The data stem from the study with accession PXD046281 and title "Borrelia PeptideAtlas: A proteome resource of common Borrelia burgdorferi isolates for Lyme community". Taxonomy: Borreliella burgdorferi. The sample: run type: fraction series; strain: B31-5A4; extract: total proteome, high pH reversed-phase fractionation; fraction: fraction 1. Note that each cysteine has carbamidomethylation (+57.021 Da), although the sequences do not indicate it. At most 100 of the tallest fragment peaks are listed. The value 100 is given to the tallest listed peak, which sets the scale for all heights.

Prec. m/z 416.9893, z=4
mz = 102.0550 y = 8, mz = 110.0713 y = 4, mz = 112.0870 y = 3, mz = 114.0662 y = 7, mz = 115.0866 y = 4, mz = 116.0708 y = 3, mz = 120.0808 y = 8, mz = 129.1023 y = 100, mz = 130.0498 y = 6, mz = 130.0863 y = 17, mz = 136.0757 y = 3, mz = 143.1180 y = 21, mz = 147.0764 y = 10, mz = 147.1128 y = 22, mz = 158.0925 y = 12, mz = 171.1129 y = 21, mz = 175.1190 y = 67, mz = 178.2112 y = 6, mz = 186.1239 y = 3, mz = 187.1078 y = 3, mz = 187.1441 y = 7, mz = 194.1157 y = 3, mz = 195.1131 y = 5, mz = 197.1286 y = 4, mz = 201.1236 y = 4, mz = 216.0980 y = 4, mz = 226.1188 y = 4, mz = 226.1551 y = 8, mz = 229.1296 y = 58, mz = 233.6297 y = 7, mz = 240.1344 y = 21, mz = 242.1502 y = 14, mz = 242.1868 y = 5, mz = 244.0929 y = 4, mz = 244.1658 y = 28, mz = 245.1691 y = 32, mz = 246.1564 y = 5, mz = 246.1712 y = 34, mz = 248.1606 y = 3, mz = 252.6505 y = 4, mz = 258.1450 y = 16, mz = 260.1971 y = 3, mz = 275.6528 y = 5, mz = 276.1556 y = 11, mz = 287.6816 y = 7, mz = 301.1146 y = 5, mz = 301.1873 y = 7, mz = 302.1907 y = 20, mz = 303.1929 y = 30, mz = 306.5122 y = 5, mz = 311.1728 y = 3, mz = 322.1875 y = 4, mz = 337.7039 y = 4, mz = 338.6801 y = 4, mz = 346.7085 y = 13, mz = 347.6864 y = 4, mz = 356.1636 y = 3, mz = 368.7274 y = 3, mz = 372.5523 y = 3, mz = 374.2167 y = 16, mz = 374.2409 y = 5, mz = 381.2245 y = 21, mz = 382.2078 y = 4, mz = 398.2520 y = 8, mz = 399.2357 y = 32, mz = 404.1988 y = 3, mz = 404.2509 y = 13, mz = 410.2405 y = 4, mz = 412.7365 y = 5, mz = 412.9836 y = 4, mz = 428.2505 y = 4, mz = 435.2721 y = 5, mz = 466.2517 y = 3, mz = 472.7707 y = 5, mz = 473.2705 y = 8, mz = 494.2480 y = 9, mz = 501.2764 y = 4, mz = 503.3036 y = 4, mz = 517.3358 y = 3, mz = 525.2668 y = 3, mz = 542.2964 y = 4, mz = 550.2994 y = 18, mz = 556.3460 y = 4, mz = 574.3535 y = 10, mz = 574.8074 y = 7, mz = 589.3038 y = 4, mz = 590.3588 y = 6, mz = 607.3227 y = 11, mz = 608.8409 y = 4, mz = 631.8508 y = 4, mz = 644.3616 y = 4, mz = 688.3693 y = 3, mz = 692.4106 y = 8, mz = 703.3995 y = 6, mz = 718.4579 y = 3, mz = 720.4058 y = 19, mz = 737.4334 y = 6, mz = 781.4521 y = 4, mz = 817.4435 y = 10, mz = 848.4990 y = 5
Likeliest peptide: LNIEHLEIAN(deam)LKEK - 40% / LNIEHLEIANLKEK as its M+1 isotope - 30% / LN(deam)IEHLEIANLKEK - 15%
Observed mass: 1663.928 Da
Fragment assignments (top candidate):
102.0550 Imm-E
110.0713 Imm-H
129.1023 y1-H2O+
130.0863 y1-NH3+
147.1128 y1+
194.1157 y3-NH3++
258.1450 y2-H2O+
276.1556 y2+
404.2509 y3+
412.7365 precursor-NH3++++
412.9836 precursor-NH3++++ iso1
472.7707 b8-H2O++
473.2705 y8++
517.3358 y4+
574.8074 b10++
589.3038 b5-H2O+
607.3227 b5+
692.4106 a6+
703.3995 y6+
720.4058 b6+